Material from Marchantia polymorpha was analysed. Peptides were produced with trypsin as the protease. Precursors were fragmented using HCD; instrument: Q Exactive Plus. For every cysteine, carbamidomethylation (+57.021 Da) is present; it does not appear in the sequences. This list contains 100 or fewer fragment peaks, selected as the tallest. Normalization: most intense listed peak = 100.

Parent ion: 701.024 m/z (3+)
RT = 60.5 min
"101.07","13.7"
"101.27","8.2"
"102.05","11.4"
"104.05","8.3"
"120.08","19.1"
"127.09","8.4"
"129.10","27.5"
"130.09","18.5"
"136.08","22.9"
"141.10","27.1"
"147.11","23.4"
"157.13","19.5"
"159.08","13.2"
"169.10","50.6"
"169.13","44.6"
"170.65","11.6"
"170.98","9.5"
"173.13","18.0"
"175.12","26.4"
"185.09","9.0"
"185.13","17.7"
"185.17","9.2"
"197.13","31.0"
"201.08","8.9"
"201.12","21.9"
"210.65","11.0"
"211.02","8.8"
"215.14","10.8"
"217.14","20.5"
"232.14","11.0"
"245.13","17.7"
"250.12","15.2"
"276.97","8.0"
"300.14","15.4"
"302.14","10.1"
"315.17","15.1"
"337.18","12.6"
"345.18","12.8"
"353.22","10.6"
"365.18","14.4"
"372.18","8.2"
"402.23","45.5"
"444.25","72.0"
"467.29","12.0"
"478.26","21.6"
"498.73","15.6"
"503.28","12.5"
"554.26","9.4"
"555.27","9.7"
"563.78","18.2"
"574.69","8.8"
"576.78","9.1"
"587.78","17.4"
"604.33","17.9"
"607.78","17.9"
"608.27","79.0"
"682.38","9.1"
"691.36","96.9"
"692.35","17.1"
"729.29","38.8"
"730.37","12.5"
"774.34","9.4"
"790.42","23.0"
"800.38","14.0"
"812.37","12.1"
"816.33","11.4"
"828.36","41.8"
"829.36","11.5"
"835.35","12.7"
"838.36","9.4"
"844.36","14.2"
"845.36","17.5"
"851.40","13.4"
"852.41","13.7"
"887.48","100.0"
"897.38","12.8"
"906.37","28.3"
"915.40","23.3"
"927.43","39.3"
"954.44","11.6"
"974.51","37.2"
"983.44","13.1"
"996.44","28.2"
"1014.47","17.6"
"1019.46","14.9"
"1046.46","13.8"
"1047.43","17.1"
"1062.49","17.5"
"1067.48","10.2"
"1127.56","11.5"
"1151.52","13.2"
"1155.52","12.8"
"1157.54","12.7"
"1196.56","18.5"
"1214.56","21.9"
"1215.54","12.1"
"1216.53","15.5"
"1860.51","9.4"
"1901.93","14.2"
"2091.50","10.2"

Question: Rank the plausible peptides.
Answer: GTCSSHVVVSLSPVSTTPSAK 99%

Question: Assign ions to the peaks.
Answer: 887.48 is y9+, 691.36 is y7+, 444.25 is y9++, 402.23 is y4+, 828.36 is b8+, 927.43 is b9+, 729.29 is b7+, 974.51 is y10+, 996.44 is b10-H2O+, 129.10 is y1-H2O+, 147.11 is y1+, 790.42 is y8+, 201.12 is y2-NH3+, 1196.56 is b12-H2O+, 130.09 is y1-NH3+, 604.33 is y6+, 1014.47 is b10+, 498.73 is b10-H2O++, 159.08 is b2+, 503.28 is y5+, 1127.56 is b11+, 555.27 is b11-H2O++

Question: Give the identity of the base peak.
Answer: The peak at m/z 887.48 is y9+: the last 9 residues (PVSTTPSAK), charge 1+.